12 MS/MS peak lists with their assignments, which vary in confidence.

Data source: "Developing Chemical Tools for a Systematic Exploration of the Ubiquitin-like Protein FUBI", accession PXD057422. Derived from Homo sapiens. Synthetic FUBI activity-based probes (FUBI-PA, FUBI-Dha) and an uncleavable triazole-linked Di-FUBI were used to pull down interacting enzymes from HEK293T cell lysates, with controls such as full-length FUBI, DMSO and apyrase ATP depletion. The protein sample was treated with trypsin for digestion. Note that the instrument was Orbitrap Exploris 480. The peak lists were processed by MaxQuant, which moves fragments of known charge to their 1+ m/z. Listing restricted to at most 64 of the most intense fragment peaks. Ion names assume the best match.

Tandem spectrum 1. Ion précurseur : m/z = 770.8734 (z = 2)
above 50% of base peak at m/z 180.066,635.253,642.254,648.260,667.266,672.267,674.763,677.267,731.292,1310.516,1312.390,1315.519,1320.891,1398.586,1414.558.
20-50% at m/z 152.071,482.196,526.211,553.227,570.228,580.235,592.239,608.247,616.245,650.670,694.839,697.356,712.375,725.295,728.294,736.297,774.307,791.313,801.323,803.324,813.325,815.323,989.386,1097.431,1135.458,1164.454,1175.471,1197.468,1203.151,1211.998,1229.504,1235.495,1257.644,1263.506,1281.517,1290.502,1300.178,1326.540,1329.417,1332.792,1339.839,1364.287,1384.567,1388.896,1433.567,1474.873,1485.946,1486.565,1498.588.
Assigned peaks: -
ID: no confident match

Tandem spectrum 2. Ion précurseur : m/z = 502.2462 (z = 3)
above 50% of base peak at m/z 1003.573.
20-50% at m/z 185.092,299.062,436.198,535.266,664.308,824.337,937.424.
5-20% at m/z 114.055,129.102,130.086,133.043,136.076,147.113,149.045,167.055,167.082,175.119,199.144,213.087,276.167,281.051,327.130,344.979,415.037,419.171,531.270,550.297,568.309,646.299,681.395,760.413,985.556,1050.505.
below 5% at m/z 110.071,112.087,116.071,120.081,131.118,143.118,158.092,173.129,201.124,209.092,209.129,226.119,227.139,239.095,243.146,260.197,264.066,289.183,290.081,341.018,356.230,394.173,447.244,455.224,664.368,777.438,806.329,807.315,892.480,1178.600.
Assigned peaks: [(175.119, "y1"), (276.167, "y2"), (436.198, "y3"), (535.266, "y4"), (664.308, "y5"), (824.337, "y6"), (937.424, "y7"), (1050.505, "y8"), (1178.600, "y9"), (213.087, "b2"), (327.130, "b3"), (455.224, "b4"), (568.309, "b5"), (681.395, "b6"), (158.092, "y1-NH3"), (419.171, "y3-NH3"), (646.299, "y5-H2O"), (806.329, "y6-H2O"), (807.315, "y6-NH3"), (550.297, "b5-H2O"), (664.368, "b6-NH3"), (114.055, "a1"), (185.092, "a2"), (243.146, "int. NK"), (290.081, "int. C[Carbamidomethyl]E"), (356.230, "int. NKL"), (112.087, "immonium R-NH3"), (133.043, "immonium C(cam)")]
ID: [Delta:H(2)C(2)]-DANKLLC[Carbamidomethyl]EVC[Carbamidomethyl]TR [highly likely]
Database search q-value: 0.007

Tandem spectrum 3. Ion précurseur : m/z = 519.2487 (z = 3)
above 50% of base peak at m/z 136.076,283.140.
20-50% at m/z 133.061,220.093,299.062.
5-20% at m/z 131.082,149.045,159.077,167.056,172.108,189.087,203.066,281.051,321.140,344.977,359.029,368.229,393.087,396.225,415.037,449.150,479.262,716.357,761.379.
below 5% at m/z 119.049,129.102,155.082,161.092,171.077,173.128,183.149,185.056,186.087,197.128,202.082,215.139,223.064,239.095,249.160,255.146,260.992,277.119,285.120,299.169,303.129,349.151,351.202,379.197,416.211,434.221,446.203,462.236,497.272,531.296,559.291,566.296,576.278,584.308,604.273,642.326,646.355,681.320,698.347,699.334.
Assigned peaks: -
ID: none found

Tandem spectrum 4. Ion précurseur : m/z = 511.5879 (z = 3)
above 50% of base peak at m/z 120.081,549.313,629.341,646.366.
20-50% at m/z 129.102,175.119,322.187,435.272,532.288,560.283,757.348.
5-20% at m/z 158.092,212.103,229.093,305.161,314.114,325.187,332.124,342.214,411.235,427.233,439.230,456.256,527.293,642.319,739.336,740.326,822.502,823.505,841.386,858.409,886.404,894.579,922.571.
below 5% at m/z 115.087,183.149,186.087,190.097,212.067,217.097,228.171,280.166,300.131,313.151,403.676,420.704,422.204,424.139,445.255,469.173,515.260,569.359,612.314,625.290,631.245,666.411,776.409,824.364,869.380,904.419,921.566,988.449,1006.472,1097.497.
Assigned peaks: [(175.119, "y1"), (322.187, "y2"), (435.272, "y3"), (532.288, "y4"), (629.341, "y5"), (776.409, "y6"), (1006.472, "y8"), (228.171, "b2"), (342.214, "b3"), (456.256, "b4"), (527.293, "b5"), (642.319, "b6"), (757.348, "b7"), (904.419, "b8"), (158.092, "y1-NH3"), (305.161, "y2-NH3"), (515.260, "y4-NH3"), (612.314, "y5-NH3"), (988.449, "y8-H2O"), (325.187, "b3-NH3"), (439.230, "b4-NH3"), (625.290, "b6-NH3"), (313.151, "b6-NH3++"), (739.336, "b7-H2O"), (740.326, "b7-NH3"), (886.404, "b8-H2O"), (186.087, "int. NA"), (229.093, "int. NN"), (300.131, "int. NNA"), (120.081, "immonium F")]
ID: KVNNADDFPN[Ammonia-loss]LFR [more likely than not]

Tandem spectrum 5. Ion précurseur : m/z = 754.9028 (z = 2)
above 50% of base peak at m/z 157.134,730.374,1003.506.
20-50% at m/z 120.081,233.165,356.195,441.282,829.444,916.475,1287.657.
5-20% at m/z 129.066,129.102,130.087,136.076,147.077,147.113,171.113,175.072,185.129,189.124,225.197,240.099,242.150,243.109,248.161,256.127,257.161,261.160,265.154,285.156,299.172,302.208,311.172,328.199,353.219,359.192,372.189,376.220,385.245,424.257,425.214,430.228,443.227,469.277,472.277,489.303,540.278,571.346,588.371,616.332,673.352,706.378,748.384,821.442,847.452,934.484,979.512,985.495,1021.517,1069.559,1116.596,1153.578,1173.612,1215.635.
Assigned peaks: [(147.113, "y1"), (257.161, "b2"), (328.199, "b3"), (441.282, "b4"), (129.102, "y1-H2O"), (130.087, "y1-NH3"), (372.189, "y3-H2O"), (1003.506, "y10-CH4SO"), (1116.596, "y11-CH4SO"), (311.172, "b3-NH3"), (424.257, "b4-NH3")]
ID: QKALGTLGM[Oxidation]TTNEK at M+1 [about even]

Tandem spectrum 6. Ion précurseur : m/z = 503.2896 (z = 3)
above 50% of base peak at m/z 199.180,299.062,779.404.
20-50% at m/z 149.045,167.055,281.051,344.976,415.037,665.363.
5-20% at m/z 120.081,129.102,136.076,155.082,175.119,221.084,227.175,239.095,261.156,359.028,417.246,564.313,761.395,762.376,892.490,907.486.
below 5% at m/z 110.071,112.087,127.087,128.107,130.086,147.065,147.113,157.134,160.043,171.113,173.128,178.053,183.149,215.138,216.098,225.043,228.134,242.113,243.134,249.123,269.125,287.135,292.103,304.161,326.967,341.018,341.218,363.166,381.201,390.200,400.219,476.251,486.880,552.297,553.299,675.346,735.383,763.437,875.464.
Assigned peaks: [(175.119, "y1"), (304.161, "y2"), (564.313, "y4"), (779.404, "y6"), (287.135, "y2-NH3"), (761.395, "y6-H2O"), (762.376, "y6-NH3"), (381.201, "y6-H2O++"), (127.087, "b3-H2O++"), (390.200, "int. LFE"), (476.251, "int. QSLF"), (112.087, "immonium R-NH3"), (120.081, "immonium F")]
ID: KAAKAGLSQSLFER at M+2 [less likely]

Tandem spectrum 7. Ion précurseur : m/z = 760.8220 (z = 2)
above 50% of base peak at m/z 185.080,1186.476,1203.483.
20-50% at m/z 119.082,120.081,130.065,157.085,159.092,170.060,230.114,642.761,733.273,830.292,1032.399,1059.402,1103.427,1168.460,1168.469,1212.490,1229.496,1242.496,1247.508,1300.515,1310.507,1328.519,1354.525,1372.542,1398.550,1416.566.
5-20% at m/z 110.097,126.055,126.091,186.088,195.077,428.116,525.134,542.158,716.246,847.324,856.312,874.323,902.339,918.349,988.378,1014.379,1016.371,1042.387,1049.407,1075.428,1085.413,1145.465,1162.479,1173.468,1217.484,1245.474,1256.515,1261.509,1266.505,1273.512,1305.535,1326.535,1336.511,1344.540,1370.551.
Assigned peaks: -
ID: none found

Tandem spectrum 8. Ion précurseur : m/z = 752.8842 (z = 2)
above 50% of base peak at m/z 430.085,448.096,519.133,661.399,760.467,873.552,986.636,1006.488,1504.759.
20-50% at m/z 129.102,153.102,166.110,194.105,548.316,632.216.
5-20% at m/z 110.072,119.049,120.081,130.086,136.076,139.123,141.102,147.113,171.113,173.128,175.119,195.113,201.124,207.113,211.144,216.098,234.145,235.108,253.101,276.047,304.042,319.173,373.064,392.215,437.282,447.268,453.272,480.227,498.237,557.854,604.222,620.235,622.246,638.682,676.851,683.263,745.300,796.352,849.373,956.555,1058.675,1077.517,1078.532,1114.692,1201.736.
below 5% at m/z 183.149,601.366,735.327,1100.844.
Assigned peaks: [(175.119, "y1"), (319.173, "y3"), (447.268, "y4"), (548.316, "y5"), (661.399, "y6"), (760.467, "y7"), (873.552, "y8"), (437.282, "y8++"), (986.636, "y9"), (1114.692, "y11"), (557.854, "y11++"), (1201.736, "y12"), (601.366, "y12++"), (304.042, "b2"), (448.096, "b4"), (519.133, "b5"), (632.216, "b6"), (745.300, "b7"), (373.064, "b3-H2O"), (430.085, "b4-H2O"), (276.047, "a2"), (604.222, "a6"), (1504.759, "precursor"), (216.098, "int. SGA")]
ID: C[Pyro-carbamidomethyl]C[Carbamidomethyl]SGAIIVLTKSGR [highly likely]

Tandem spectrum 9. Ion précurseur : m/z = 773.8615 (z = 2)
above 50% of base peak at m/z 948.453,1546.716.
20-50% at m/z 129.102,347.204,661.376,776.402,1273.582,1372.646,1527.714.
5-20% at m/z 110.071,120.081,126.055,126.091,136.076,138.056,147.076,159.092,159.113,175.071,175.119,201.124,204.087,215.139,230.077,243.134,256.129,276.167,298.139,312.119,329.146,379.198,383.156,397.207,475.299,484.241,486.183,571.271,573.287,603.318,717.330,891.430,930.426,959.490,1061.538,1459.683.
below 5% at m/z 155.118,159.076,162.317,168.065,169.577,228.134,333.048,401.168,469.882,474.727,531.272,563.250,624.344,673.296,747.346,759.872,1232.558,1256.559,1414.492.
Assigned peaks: [(175.119, "y1"), (276.167, "y2"), (347.204, "y3"), (475.299, "y4"), (661.376, "y5"), (776.402, "y6"), (891.430, "y7"), (948.453, "y8"), (474.727, "y8++"), (1061.538, "y9"), (531.272, "y9++"), (1273.582, "y11"), (1372.646, "y12"), (1459.683, "y13"), (175.071, "b2"), (486.183, "b5"), (1256.559, "y11-NH3"), (256.129, "b3-H2O"), (147.076, "a2"), (1546.716, "precursor"), (312.119, "int. VN[Ammonia-loss]D"), (383.156, "int. N[Ammonia-loss]DIG"), (401.168, "int. DIGD"), (159.092, "immonium W")]
ID: SSVN[Ammonia-loss]DIGDDWKATR [more likely than not]

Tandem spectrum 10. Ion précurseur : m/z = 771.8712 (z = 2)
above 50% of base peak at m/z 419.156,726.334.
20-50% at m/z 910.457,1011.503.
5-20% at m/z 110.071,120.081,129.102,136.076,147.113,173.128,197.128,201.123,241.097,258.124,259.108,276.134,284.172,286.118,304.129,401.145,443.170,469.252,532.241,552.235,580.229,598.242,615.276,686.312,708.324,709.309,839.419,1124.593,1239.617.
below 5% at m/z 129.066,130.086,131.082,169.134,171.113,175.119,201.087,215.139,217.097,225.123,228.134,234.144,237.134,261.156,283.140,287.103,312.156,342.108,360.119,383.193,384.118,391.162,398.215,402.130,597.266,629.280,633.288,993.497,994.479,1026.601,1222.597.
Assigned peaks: [(147.113, "y1"), (284.172, "y2"), (398.215, "y3"), (469.252, "y4"), (629.280, "y5"), (726.334, "y6"), (839.419, "y7"), (910.457, "y8"), (1011.503, "y9"), (1124.593, "y10"), (1239.617, "y11"), (304.129, "b2"), (419.156, "b3"), (532.241, "b4"), (633.288, "b5"), (129.102, "y1-H2O"), (130.086, "y1-NH3"), (709.309, "y6-NH3"), (993.497, "y9-H2O"), (994.479, "y9-NH3"), (1222.597, "y11-NH3"), (286.118, "b2-H2O"), (287.103, "b2-NH3"), (401.145, "b3-H2O"), (402.130, "b3-NH3"), (615.276, "b5-H2O"), (686.312, "b6-H2O"), (129.066, "a1"), (276.134, "a2"), (391.162, "a3"), (197.128, "int. LT-H2O"), (215.139, "int. LT"), (443.170, "int. PC[Carbamidomethyl]AN"), (580.229, "int. PC[Carbamidomethyl]ANH"), (110.071, "immonium H"), (120.081, "immonium F")]
ID: [Acetyl]-NFDLTAIPC[Carbamidomethyl]ANHK [more likely than not]

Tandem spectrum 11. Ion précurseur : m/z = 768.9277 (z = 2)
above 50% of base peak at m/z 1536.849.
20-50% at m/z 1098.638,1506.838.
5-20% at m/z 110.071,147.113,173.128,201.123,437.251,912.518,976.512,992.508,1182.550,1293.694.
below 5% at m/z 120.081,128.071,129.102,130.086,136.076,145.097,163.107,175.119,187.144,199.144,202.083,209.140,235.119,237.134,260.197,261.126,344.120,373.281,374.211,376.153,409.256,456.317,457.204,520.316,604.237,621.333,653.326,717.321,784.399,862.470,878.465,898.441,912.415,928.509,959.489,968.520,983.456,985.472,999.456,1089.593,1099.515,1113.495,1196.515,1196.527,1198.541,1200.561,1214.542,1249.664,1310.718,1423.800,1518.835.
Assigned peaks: [(175.119, "y1"), (1098.638, "y9"), (1310.718, "y11"), (1423.800, "y12"), (1249.664, "b11"), (968.520, "y8-NH3"), (1293.694, "y11-NH3"), (199.144, "a2"), (1536.849, "precursor")]
ID: [Delta:H(2)C(2)]-SLPDLGLRQENIR [about even]

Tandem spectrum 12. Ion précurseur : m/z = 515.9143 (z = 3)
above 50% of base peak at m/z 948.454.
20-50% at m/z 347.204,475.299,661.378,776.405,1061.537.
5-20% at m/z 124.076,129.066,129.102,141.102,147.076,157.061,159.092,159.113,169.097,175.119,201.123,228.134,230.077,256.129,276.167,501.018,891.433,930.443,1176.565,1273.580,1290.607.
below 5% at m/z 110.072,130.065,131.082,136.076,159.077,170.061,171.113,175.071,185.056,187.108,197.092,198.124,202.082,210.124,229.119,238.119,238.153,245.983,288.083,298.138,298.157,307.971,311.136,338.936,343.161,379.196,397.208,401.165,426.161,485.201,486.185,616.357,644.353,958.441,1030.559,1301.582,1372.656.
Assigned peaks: [(175.119, "y1"), (276.167, "y2"), (347.204, "y3"), (475.299, "y4"), (238.153, "y4++"), (661.378, "y5"), (776.405, "y6"), (891.433, "y7"), (948.454, "y8"), (1061.537, "y9"), (1176.565, "y10"), (1290.607, "y11"), (157.061, "b2"), (256.129, "b3"), (485.201, "b5"), (644.353, "y5-NH3"), (930.443, "y8-H2O"), (1273.580, "y11-NH3"), (1372.656, "y12-NH3"), (238.119, "b3-H2O"), (129.066, "a2"), (228.134, "a3"), (159.113, "int. SV-CO"), (169.097, "int. SV-H2O"), (171.113, "int. IG"), (187.108, "int. SV"), (201.123, "int. DI-CO"), (202.082, "int. ND-CO"), (229.119, "int. DI"), (230.077, "int. ND"), (288.083, "int. GDD"), (343.161, "int. NDI"), (401.165, "int. DIGD"), (159.092, "immonium W")]
ID: S[Dehydrated]SVNDIGDDWKATR [about even] / SS[Dehydrated]VNDIGDDWKATR [about even]